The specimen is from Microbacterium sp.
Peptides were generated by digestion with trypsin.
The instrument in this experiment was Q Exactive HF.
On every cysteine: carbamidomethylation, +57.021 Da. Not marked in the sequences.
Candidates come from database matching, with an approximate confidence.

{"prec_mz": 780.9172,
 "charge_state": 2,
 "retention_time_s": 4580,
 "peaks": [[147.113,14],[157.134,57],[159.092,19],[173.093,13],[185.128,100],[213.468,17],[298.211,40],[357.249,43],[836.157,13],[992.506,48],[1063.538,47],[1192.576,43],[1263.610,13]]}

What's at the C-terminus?
Lysine, i.e. K.

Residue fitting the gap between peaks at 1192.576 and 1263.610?
The residue matching the gap of 71.034 is alanine (A), residue mass 71.037.

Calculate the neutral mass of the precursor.
Evaluating 2 × (m/z − 1.00728) gives 1559.820 Da.

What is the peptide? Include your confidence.
ALLAEAGYTEANPLK
Reliability: 99%

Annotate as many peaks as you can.
y1 = 147.113, y3 = 357.249, y9 = 992.506, y10 = 1063.538, y11 = 1192.576, y12 = 1263.610, b2 = 185.128, b3 = 298.211, a2 = 157.134

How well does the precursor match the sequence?
Computed m/z 780.9170, giving +0.2 ppm error.

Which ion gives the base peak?
The ion observed at m/z 185.128 is b2. It represents the first 2 residues (AL), charge 1+.